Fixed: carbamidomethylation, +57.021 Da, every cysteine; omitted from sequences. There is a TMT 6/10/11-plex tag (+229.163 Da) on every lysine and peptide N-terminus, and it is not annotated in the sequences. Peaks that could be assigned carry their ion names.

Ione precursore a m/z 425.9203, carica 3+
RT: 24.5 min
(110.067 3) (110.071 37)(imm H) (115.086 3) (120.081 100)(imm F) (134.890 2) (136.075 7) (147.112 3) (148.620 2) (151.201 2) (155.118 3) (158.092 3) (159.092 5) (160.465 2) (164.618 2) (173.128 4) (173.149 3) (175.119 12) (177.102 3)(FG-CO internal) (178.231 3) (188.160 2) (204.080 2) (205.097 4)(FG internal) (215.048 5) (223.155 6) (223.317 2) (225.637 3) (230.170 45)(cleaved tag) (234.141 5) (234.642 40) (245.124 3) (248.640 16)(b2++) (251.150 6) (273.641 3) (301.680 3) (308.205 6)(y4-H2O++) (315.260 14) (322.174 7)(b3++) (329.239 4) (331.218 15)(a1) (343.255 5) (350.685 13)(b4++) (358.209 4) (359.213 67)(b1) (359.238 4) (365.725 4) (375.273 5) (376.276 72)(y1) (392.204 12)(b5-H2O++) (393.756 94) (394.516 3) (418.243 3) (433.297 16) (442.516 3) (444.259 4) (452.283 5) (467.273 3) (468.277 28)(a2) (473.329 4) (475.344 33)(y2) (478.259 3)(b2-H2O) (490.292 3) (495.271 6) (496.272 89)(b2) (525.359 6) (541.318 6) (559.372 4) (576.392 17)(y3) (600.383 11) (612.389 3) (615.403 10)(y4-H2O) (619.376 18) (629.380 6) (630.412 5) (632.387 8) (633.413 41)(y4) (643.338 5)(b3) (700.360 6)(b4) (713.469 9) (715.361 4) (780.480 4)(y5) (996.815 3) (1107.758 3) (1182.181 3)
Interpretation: EHFGTVK - firm
Calculated monoisotopic mass: 1274.7389 Da; Bonds covered: 6 of 6; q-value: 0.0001; Source protein: Translin (TSN, A0ABI7WKY0); Neutral mass: 1274.739 Da; Order not shown by the fragments: none

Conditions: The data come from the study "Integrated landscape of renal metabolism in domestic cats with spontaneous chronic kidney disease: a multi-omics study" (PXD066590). organism=Felis catus. Experimental condition: material: kidney medulla. The peptides result from digestion with trypsin. The mass spectrometer used for acquisition was Orbitrap Fusion Lumos.